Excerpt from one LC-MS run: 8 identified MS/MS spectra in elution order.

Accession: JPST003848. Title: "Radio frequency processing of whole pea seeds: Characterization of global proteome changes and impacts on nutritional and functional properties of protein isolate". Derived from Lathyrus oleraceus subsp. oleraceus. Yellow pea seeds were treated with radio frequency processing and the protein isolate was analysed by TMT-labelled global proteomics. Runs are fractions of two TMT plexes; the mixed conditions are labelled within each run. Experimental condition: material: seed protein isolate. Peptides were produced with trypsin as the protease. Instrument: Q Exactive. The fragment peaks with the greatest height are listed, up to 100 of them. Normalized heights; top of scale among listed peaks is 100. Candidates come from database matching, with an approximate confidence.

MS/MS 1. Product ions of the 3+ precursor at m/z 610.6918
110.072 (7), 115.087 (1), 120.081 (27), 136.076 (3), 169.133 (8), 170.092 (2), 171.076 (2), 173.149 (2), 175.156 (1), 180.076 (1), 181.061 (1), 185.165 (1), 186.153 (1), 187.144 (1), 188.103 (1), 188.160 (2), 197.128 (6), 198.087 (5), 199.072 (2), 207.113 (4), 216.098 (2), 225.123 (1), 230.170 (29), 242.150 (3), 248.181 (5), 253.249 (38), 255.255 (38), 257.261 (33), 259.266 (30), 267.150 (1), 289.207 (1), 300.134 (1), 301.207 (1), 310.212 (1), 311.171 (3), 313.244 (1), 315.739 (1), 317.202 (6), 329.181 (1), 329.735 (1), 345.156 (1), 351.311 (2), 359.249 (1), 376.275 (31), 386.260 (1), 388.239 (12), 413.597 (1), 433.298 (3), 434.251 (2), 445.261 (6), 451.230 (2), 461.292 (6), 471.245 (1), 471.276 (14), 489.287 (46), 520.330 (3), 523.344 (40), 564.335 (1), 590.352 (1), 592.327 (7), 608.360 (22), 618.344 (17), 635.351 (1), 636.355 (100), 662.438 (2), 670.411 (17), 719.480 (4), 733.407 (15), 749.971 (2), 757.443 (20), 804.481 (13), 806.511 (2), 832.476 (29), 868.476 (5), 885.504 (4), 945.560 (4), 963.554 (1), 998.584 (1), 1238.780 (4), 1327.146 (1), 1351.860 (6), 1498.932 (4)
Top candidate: [TMT6plex]-SATFPVLQSFFK[TMT6plex] (0.99)
Backbone bonds with an ion: 11 of 11 | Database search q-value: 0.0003 | Stretches of unproven order: none
Explained peaks: 636.355 (b4) | 489.287 (b3) | 523.344 (y2) | 376.275 (y1) | 230.170 (intact tag) | 832.476 (b6) | 120.081 (Imm-F) | 608.360 (a4) | 757.443 (y4) | 618.344 (b4-H2O) | 670.411 (y3) | 733.407 (b5) | 471.276 (b3-H2O) | 804.481 (a6) | 388.239 (b2) | 169.133 (internal-PV-CO) | 317.202 (b1) | 197.128 (internal-PV) | 461.292 (a3) | 198.087 (internal-QS-H2O) | 868.476 (y5-NH3) | 885.504 (y5) | 945.560 (b7) | 242.150 (internal-LQ) | 311.171 (internal-LQS-H2O) | 216.098 (internal-QS) | 434.251 (y5-H2O++) | 998.584 (y6) | 329.181 (internal-LQS) | 310.212 (internal-PVL) | 289.207 (a1) | 188.103 (internal-QS-CO) | 359.249 (y1-NH3)

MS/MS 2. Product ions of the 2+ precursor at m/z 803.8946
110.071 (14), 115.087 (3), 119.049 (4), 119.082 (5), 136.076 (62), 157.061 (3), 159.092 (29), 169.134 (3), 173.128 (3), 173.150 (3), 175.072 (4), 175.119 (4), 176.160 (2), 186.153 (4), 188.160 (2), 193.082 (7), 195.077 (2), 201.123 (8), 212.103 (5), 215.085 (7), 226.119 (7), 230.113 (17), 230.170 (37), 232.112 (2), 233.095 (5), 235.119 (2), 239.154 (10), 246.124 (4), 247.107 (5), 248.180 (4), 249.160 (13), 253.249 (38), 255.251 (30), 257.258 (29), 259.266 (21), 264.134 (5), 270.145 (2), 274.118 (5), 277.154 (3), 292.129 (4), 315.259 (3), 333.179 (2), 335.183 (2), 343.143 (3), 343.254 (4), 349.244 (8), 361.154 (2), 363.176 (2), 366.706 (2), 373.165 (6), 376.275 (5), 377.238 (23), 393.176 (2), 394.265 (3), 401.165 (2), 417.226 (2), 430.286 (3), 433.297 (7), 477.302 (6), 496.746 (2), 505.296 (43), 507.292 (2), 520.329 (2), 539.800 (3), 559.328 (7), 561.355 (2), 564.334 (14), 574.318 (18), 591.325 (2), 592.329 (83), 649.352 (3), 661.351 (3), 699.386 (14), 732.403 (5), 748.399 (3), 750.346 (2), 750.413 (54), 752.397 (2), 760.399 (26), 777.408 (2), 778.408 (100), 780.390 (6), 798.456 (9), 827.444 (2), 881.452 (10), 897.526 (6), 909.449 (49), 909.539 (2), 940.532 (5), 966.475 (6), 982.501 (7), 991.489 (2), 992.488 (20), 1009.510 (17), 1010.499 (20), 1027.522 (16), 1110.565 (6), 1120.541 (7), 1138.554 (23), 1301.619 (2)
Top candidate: [TMT6plex]-FQSWMTQYLSS (0.99)
Backbone bonds with an ion: 9 of 10 | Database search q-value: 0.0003 | Stretches of unproven order: none
Explained peaks: 778.408 (b4) | 592.329 (b3) | 136.076 (Imm-Y) | 750.413 (a4) | 909.449 (b5) | 505.296 (b2) | 230.170 (intact tag) | 159.092 (Imm-W) | 760.399 (b4-H2O) | 1138.554 (b7) | 377.238 (b1) | 992.488 (b6-H2O) | 1010.499 (b6) | 574.318 (b3-H2O) | 230.113 (internal-TQ) | 564.334 (a3) | 249.160 (internal-YL-CO) | 881.452 (a5) | 201.123 (internal-LS) | 349.244 (a1) | 193.082 (y2) | 1120.541 (b7-H2O) | 982.501 (a6) | 215.085 (internal-MT-H2O) | 477.302 (a2) | 1110.565 (a7) | 212.103 (internal-TQ-H2O) | 274.118 (internal-SW) | 233.095 (internal-MT) | 264.134 (internal-QY-CO) | 246.124 (internal-SW-CO) | 175.072 (y2-H2O) | 292.129 (internal-QY) | 343.143 (internal-MTQ-H2O) | 173.128 (internal-LS-CO) | 277.154 (internal-YL) | 361.154 (internal-MTQ) | 1301.619 (b8) | 393.176 (internal-TQY)

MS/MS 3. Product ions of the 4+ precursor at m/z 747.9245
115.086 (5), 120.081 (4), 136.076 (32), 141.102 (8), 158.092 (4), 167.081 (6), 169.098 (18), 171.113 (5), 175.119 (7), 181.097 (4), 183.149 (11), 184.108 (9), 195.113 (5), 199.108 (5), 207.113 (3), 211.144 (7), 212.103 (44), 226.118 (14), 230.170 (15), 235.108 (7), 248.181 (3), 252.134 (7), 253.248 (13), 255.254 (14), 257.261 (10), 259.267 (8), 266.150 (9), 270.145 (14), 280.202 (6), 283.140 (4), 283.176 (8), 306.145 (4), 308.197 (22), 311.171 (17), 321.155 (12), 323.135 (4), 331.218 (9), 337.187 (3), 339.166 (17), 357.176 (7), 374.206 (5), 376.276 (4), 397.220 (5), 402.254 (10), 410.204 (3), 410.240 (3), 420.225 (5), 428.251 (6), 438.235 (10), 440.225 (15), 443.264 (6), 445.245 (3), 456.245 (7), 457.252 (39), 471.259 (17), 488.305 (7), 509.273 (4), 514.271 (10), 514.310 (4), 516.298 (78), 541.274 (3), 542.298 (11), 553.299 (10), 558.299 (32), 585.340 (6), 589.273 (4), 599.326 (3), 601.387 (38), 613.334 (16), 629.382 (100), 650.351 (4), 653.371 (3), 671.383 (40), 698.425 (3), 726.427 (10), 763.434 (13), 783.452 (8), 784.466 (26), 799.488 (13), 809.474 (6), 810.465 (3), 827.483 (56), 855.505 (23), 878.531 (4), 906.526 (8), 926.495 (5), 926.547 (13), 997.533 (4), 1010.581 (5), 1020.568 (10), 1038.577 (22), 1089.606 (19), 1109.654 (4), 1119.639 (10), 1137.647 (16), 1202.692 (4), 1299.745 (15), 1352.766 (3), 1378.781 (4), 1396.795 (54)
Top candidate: [TMT6plex]-TANLPTPNVPATSVPPIYAALLTPQGR (0.99)
Backbone bonds with an ion: 18 of 26 | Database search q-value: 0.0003 | Stretches of unproven order: P5-T6, P7-N8, P10-V14, P24-G26
Explained peaks: 629.382 (b4) | 516.298 (b3) | 827.483 (b6) | 1396.795 (y13) | 212.103 (internal-PN) | 671.383 (y6) | 457.252 (y4) | 601.387 (a4) | 558.299 (y5) | 136.076 (Imm-Y) | 784.466 (y7) | 855.505 (y8) | 308.197 (internal-PPI) | 1038.577 (b8) | 1089.606 (y10) | 169.098 (internal-PA) | 471.259 (internal-PPIY) | 311.171 (internal-PNV) | 1137.647 (b9) | 613.334 (internal-PPIYAA) | 440.225 (y4-NH3) | 1299.745 (y12) | 230.170 (intact tag) | 270.145 (internal-PAT) | 226.118 (internal-PQ) | 926.547 (y9) | 799.488 (a6) | 183.149 (internal-LP-CO) | 542.298 (internal-PPIYA) | 402.254 (b2) | 1119.639 (b9-H2O) | 1020.568 (b8-H2O) | 553.299 (internal-PATSVP) | 331.218 (b1) | 184.108 (internal-PN-CO) | 141.102 (internal-PA-CO) | 906.526 (b7-H2O) | 252.134 (internal-PAT-H2O) | 175.119 (y1) | 211.144 (internal-LP) | 235.108 (internal-YA) | 357.176 (internal-PATS) | 456.245 (internal-PATSV) | 488.305 (a3) | 809.474 (b6-H2O) | 171.113 (internal-PT-CO) | 374.206 (internal-PIY) | 199.108 (internal-PT) | 195.113 (internal-PP) | 1010.581 (a8) | 181.097 (internal-PT-H2O) | 1378.781 (y13-H2O) | 1109.654 (a9) | 509.273 (internal-PTPNV) | 158.092 (y1-NH3) | 283.140 (internal-PQG) | 1202.692 (y11) | 306.145 (internal-YAA) | 445.245 (internal-PIYA) | 653.371 (y6-H2O) | 541.274 (y5-NH3) | 410.204 (internal-PTPN) | 207.113 (internal-YA-CO)

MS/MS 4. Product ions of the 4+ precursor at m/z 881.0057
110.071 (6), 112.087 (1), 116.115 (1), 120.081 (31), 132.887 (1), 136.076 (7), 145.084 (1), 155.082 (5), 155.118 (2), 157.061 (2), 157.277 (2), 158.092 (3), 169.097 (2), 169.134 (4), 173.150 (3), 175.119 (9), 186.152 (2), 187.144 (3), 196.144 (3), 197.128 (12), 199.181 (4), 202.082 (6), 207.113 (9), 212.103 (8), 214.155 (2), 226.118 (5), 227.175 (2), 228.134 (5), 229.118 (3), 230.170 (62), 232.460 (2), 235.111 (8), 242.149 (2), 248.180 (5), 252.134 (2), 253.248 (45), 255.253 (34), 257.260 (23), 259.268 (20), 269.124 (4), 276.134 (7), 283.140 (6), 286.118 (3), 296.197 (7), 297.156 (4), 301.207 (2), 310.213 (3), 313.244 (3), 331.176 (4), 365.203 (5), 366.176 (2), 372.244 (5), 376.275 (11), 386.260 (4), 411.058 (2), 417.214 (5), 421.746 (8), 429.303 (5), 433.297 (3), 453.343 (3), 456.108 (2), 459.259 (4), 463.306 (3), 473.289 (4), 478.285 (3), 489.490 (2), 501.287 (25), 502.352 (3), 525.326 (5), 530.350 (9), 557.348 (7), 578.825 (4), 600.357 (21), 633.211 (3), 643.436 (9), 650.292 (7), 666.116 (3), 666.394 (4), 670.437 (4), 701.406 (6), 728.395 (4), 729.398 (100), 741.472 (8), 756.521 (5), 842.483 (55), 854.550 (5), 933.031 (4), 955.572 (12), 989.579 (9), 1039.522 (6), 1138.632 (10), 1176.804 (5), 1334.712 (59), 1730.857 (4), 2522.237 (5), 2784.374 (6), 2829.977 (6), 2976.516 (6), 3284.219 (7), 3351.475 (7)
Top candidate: [TMT6plex]-AAEVEILNSFQLLTAK[TMT6plex]PVVYLINMTER (0.90)
Backbone bonds with an ion: 11 of 26 | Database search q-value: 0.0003 | Stretches of unproven order: N8-K16, P17-V19, Y20-I22, N23-E26
Explained peaks: 729.398 (b5) | 230.170 (intact tag) | 1334.712 (y11) | 842.483 (b6) | 120.081 (Imm-F) | 501.287 (b3) | 600.357 (b4) | 955.572 (b7) | 1138.632 (b9-H2O) | 175.119 (y1) | 530.350 (internal-TAK[TMT6plex]) | 643.436 (internal-LTAK[TMT6plex]) | 136.076 (Imm-Y) | 650.292 (y5) | 296.197 (internal-PVV) | 701.406 (a5) | 1039.522 (y8) | 372.244 (b2) | 459.259 (internal-PVVY) | 473.289 (a3) | 158.092 (y1-NH3) | 301.207 (b1) | 112.087 (Imm-R-NH3)

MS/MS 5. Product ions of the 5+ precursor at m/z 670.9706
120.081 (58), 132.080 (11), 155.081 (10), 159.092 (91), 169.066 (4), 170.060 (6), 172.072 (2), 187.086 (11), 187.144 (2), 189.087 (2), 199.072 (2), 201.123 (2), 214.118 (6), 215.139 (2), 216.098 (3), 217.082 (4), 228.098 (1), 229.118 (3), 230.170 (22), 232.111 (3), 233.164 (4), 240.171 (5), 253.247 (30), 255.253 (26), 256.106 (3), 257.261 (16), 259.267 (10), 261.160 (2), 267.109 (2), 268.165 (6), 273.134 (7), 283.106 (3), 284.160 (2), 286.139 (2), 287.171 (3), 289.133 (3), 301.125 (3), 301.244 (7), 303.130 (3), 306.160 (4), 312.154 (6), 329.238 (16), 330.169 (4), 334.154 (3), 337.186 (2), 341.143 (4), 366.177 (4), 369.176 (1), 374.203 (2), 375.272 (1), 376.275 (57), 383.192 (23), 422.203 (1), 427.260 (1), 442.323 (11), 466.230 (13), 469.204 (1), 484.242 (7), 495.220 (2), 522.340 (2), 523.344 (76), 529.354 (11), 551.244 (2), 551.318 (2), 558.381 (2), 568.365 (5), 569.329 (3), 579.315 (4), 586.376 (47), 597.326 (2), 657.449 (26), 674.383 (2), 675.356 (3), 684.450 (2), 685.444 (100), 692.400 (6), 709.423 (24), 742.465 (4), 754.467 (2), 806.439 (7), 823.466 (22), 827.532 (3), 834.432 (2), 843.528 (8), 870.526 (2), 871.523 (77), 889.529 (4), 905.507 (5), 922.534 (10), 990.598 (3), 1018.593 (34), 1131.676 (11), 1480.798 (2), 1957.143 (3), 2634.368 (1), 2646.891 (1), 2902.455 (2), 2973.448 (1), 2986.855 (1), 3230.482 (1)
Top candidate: [TMT6plex]-VLSGVWFLSTGGVEGNPGIDTIVNWFK[TMT6plex] (0.99)
Backbone bonds with an ion: 13 of 26 | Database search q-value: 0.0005 | Stretches of unproven order: S9-I22
Explained peaks: 685.444 (b5) | 159.092 (Imm-W) | 871.523 (b6) | 523.344 (y2) | 120.081 (Imm-F) | 376.275 (y1) | 586.376 (b4) | 1018.593 (b7) | 657.449 (a5) | 709.423 (y3) | 383.192 (internal-PGID) | 230.170 (intact tag) | 823.466 (y4) | 329.238 (b1) | 529.354 (b3) | 442.323 (b2) | 1131.676 (b8) | 155.081 (internal-PG) | 922.534 (y5) | 843.528 (a6) | 301.244 (a1) | 806.439 (y4-NH3) | 484.242 (internal-PGIDT) | 268.165 (internal-PGI) | 692.400 (y3-NH3) | 312.154 (internal-IDT-H2O) | 214.118 (internal-VN) | 905.507 (y5-NH3) | 568.365 (b4-H2O) | 330.169 (internal-IDT) | 306.160 (internal-WF-CO) | 217.082 (internal-DT) | 233.164 (internal-FL-CO) | 216.098 (internal-TGG) | 990.598 (a7) | 229.118 (internal-VE) | 303.130 (internal-STGG) | 334.154 (internal-WF) | 199.072 (internal-DT-H2O) | 187.144 (internal-TI-CO) | 172.072 (internal-GN) | 597.326 (internal-PGIDTI) | 189.087 (internal-ST) | 286.139 (internal-GVE) | 261.160 (internal-FL) | 215.139 (internal-TI) | 558.381 (a4) | 201.123 (internal-LS) | 674.383 (y9-NH3++)

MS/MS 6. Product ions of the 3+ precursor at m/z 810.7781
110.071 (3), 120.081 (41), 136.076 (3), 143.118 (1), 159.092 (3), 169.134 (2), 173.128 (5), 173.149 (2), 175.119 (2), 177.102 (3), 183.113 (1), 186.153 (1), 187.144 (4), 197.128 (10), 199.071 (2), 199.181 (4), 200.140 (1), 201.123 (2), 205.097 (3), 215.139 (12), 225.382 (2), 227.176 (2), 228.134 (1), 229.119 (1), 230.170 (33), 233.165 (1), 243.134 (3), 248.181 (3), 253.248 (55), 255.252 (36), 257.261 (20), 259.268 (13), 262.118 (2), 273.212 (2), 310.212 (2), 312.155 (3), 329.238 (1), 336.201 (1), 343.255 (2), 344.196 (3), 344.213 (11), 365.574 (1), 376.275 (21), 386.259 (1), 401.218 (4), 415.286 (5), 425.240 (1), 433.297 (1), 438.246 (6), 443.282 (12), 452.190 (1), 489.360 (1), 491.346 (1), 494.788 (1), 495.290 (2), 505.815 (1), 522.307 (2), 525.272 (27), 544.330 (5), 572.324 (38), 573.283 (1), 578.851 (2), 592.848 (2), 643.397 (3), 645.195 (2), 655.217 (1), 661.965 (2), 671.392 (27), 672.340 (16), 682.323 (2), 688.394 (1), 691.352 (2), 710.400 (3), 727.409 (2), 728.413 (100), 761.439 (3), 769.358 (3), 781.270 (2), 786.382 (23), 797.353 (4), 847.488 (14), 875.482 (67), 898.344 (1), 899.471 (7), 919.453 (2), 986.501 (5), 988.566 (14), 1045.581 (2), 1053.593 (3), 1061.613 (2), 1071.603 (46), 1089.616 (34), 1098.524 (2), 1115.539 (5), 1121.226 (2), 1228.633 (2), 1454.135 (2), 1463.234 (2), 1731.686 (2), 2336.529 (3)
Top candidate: [+229.1629]-NVEVGFLTLLESLNFC[+45.9877]K[+229.1629] (0.90)
Explained peaks: 728.413 (b5) | 875.482 (b6) | 1071.603 (b8-H2O) | 120.081 (Imm-F) | 572.324 (b3) | 1089.616 (b8) | 230.170 (intact tag) | 525.272 (y2) | 671.392 (b4) | 786.382 (y4) | 376.275 (y1) | 672.340 (y3) | 988.566 (b7) | 847.488 (a6) | 215.139 (internal-LT) | 443.282 (b2) | 344.213 (b1) | 197.128 (internal-LT-H2O) | 899.471 (y5) | 986.501 (y6) | 544.330 (a3) | 173.128 (internal-SL-CO) | 415.286 (a2) | 1115.539 (y7) | 187.144 (internal-LT-CO) | 199.181 (internal-LL-CO) | 243.134 (internal-LE) | 177.102 (internal-GF-CO) | 205.097 (internal-GF) | 769.358 (y4-NH3) | 643.397 (a4) | 710.400 (b5-H2O) | 1228.633 (y8) | 201.123 (internal-SL) | 1061.613 (a8) | 1098.524 (y7-NH3) | 227.176 (internal-LL) | 262.118 (internal-NF) | 228.134 (internal-LN) | 229.119 (internal-VE) | 200.140 (internal-LN-CO) | 183.113 (internal-SL-H2O)

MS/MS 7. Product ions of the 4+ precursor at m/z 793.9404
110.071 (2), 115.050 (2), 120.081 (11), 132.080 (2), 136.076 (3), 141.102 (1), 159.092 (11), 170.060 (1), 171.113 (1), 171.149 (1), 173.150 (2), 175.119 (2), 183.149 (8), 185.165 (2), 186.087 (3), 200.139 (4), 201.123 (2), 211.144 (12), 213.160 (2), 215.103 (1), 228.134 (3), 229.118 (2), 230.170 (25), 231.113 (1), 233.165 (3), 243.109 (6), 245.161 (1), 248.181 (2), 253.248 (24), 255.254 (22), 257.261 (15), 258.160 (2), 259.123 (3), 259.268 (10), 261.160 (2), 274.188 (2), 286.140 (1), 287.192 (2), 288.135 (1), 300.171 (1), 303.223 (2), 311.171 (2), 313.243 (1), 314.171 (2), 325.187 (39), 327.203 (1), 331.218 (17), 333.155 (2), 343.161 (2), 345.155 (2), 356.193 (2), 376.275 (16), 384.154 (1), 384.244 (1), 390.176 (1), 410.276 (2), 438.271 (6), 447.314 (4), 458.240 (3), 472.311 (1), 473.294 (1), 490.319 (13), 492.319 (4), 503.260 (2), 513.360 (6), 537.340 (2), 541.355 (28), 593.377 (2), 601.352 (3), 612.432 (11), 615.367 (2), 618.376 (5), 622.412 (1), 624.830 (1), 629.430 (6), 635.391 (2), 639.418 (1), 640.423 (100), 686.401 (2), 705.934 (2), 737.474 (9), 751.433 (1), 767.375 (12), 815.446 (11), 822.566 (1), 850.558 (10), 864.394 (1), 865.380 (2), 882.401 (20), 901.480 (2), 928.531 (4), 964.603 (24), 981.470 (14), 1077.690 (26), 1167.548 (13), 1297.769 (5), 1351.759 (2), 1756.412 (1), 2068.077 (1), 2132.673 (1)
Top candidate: [+229.1629]-TPLVPLNLVVDLGGQFLWVDC[+45.9877]QNK[+229.1629] (0.90)
Explained peaks: 640.423 (b4) | 325.187 (internal-PLN) | 541.355 (b3) | 1077.690 (b8) | 230.170 (intact tag) | 964.603 (b7) | 882.401 (y5) | 331.218 (b1) | 376.275 (y1) | 981.470 (y6) | 1167.548 (y7) | 490.319 (y2) | 767.375 (y4) | 211.144 (internal-PL) | 120.081 (Imm-F) | 159.092 (Imm-W) | 612.432 (a4) | 850.558 (b6) | 737.474 (b5) | 183.149 (internal-PL-CO) | 513.360 (a3) | 243.109 (internal-QN) | 438.271 (internal-PLNL) | 618.376 (y3) | 200.139 (internal-LN-CO) | 186.087 (internal-GQ) | 228.134 (internal-LN) | 233.165 (internal-FL-CO) | 601.352 (y3-NH3) | 261.160 (internal-FL) | 213.160 (internal-LV) | 201.123 (internal-DL-CO) | 185.165 (internal-LV-CO) | 343.161 (internal-DLGG) | 229.118 (internal-DL) | 303.223 (a1) | 865.380 (y5-NH3) | 537.340 (internal-PLNLV) | 356.193 (internal-LGGQ) | 333.155 (internal-GQF) | 115.050 (internal-GG) | 314.171 (internal-VVD) | 300.171 (internal-LW) | 390.176 (internal-GGQF) | 215.103 (internal-VD) | 171.113 (internal-LG) | 473.294 (y2-NH3) | 286.140 (internal-DLG) | 864.394 (y5-H2O) | 472.311 (y2-H2O) | 327.203 (internal-NLV) | 822.566 (a6) | 622.412 (b4-H2O)

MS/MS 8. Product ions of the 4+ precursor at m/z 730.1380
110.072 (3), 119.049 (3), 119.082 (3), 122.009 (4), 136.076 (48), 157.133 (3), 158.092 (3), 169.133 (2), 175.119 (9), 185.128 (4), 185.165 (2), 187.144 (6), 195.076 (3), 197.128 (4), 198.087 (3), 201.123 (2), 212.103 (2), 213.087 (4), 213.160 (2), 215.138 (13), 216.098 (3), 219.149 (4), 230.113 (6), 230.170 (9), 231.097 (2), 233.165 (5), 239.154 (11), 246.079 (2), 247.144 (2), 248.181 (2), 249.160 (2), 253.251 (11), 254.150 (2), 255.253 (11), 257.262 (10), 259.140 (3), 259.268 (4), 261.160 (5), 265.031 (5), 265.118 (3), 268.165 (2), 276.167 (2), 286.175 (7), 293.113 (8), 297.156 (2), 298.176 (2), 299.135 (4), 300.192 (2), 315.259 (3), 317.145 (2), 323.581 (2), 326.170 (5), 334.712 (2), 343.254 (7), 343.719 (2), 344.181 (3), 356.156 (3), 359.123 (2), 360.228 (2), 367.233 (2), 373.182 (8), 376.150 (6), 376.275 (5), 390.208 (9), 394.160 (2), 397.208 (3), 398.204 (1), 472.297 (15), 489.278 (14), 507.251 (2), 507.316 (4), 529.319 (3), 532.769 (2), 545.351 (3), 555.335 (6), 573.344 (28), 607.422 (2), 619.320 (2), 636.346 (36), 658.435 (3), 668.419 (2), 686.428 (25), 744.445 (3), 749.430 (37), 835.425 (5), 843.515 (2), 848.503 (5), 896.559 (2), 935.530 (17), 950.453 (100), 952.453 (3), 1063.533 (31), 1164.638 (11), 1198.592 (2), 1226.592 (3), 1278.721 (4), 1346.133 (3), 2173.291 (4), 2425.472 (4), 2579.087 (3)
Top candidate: [+229.1629]-LETLC[+45.9877]DLYETLAITQSVIFVNTR (0.90)
Explained peaks: 950.453 (b6) | 136.076 (Imm-Y) | 749.430 (y6) | 636.346 (y5) | 1063.533 (b7) | 573.344 (b3) | 686.428 (b4) | 935.530 (y8) | 472.297 (b2) | 489.278 (y4) | 215.138 (internal-TL) | 1164.638 (y10) | 175.119 (y1) | 230.170 (intact tag) | 390.208 (y3) | 293.113 (internal-YE) | 373.182 (y3-NH3) | 286.175 (internal-TLA) | 343.254 (b1) | 230.113 (internal-TQ) | 187.144 (internal-TL-CO) | 555.335 (b3-H2O) | 376.150 (internal-YET-H2O) | 326.170 (internal-ETL-H2O) | 848.503 (y7) | 265.031 (internal-C[+45.9877]D) | 835.425 (b5) | 233.165 (internal-IF-CO) | 261.160 (internal-IF) | 213.087 (internal-ET-H2O) | 197.128 (internal-TL-H2O) | 219.149 (internal-FV-CO) | 299.135 (internal-TQS-H2O) | 185.128 (internal-LA) | 157.133 (internal-LA-CO) | 198.087 (internal-QS-H2O) | 315.259 (a1) | 259.140 (y2-NH3) | 265.118 (internal-YE-CO) | 1226.592 (b8) | 158.092 (y1-NH3) | 216.098 (internal-QS) | 344.181 (internal-ETL) | 545.351 (a3) | 658.435 (a4) | 668.419 (b4-H2O) | 276.167 (y2) | 268.165 (internal-TLA-H2O) | 213.160 (internal-VI) | 212.103 (internal-TQ-H2O) | 619.320 (y5-NH3) | 394.160 (internal-YET) | 247.144 (internal-FV) | 317.145 (internal-TQS) | 185.165 (internal-VI-CO) | 231.097 (internal-ET) | 300.192 (internal-SVI) | 360.228 (internal-VIF)